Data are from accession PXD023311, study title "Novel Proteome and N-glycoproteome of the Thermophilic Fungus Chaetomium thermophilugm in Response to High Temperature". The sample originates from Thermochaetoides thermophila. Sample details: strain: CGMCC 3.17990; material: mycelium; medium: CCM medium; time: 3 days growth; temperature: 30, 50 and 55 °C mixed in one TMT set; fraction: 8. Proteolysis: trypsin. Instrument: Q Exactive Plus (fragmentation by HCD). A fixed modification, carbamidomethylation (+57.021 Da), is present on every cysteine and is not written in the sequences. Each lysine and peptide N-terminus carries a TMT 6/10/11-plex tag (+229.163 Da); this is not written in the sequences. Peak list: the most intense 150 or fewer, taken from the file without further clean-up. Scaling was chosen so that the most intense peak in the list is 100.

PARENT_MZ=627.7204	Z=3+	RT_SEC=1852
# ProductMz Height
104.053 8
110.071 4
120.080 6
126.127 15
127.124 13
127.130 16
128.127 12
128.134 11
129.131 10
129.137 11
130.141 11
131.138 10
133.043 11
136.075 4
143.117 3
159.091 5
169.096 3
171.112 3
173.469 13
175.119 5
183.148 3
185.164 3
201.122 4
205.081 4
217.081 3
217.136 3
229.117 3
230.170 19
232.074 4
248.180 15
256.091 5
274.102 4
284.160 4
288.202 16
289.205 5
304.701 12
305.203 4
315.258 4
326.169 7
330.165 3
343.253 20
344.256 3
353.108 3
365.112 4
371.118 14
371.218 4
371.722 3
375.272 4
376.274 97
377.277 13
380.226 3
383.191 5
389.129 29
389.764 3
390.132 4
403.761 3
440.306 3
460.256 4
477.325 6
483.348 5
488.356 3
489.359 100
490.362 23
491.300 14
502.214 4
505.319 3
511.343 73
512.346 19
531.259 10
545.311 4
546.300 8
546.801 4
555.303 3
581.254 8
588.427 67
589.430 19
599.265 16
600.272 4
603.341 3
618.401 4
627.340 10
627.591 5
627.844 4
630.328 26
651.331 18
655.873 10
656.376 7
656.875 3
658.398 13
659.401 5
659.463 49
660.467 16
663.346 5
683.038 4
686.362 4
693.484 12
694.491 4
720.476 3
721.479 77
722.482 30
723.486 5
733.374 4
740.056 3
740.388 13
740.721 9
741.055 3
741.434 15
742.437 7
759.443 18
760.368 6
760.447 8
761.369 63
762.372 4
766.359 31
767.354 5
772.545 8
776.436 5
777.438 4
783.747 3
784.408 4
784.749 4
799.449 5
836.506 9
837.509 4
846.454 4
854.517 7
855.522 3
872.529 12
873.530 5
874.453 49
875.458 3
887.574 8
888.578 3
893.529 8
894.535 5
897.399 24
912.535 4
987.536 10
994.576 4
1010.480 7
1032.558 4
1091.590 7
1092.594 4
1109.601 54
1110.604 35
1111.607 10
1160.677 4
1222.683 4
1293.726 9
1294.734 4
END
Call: LPAPIN[+0.9840]GTDLAVLK 0.99
Chemical formula: C81[13C]8H151N17[15N]2O24; Calculated mass: 1880.1388 Da; Error: +0.3 ppm; Bonds covered: 12 of 13; Organism: Chaetomium thermophilum; Precursor neutral mass: 1880.139 Da; Residues the ladder does not order: P4-I5
Ions assigned:
  376.274 y1
  489.359 y2
  588.427 y3
  659.463 y4
  772.545 y5
  887.574 y6
  1160.677 y9
  343.253 b1
  440.306 b2
  511.343 b3
  721.479 b5
  836.506 b6
  893.529 b7
  994.576 b8
  1109.601 b9
  1222.683 b10
  1293.726 b11
  1091.590 b9-H2O
  315.258 a1
  483.348 a3
  693.484 a5
  143.117 AV-CO internal
  169.096 PA internal
  171.112 AV internal
  201.122 IN[+0.9840]-CO internal
  217.081 TD internal
  229.117 IN[+0.9840] internal
  256.091 N[+0.9840]GT-H2O internal
  274.102 N[+0.9840]GT internal
  326.169 PIN[+0.9840] internal
  330.165 TDL internal
  383.191 PIN[+0.9840]G internal
  389.129 N[+0.9840]GTD internal
  599.265 PIN[+0.9840]GTD internal
  230.170 whole tag
  126.127 tag reporter
  127.124 tag reporter
  127.130 tag reporter
  128.127 tag reporter
  128.134 tag reporter
  129.131 tag reporter
  129.137 tag reporter
  130.141 tag reporter
  131.138 tag reporter
  344.256 b1+i
  377.277 y1+i
  390.132 N[+0.9840]GTD internal+i
  490.362 y2+i
  512.346 b3+i
  589.430 y3+i
  600.272 PIN[+0.9840]GTD internal+i
  660.467 y4+i
  694.491 a5+i
  722.482 b5+i
  723.486 b5+2i
  837.509 b6+i
  888.578 y6+i
  894.535 b7+i
  1092.594 b9-H2O+i
  1110.604 b9+i
  1111.607 b9+2i
  1294.734 b11+i